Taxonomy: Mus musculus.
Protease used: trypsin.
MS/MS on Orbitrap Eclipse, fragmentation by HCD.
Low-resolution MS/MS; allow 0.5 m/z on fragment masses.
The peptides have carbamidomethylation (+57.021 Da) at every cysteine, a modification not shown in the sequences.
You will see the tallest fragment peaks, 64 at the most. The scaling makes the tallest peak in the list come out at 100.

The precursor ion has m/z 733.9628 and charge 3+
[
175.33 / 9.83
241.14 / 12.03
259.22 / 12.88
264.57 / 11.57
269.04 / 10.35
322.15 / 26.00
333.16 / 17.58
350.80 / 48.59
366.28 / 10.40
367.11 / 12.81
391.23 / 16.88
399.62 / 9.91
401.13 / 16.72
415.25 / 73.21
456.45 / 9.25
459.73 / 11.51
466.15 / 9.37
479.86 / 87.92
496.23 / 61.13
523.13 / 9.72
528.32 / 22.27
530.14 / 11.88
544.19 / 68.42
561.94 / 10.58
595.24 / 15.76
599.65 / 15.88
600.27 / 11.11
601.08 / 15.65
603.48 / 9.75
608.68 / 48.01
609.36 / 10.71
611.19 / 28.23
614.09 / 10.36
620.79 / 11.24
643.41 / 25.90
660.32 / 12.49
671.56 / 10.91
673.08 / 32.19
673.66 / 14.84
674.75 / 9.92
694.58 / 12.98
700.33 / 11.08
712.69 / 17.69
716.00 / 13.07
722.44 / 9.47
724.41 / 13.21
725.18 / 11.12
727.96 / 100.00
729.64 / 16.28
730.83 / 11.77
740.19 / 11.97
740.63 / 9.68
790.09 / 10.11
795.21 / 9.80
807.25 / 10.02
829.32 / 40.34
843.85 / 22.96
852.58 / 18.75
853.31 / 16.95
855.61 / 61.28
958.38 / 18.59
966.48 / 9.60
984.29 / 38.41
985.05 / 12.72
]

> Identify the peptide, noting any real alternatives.
RFSHDGEEEEEDEDYGTR
Est. probability: 99%

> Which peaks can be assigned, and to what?
- b4(2+), 264.57
- b5(2+), 322.15
- y3, 333.16
- b6(2+), 350.80
- b3, 391.23
- b7(2+), 415.25
- b8(2+), 479.86
- y4, 496.23
- b4, 528.32
- b9(2+), 544.19
- b10(2+), 608.68
- y5, 611.19
- b5, 643.41
- b11(2+), 673.08
- b6, 700.33
- p-H2O(3+), 727.96
- y6, 740.19
- b13(2+), 795.21
- b7, 829.32
- y7, 855.61
- b8, 958.38
- y8, 984.29

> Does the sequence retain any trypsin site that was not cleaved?
Cleavage was missed after R1, for a total of 1.

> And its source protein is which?
Zinc finger CCCH domain-containing protein 14 (Zc3h14, Q8BJ05), residues 307 to 324.

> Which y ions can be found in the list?
y3, y4, y5, y6, y7 and y8.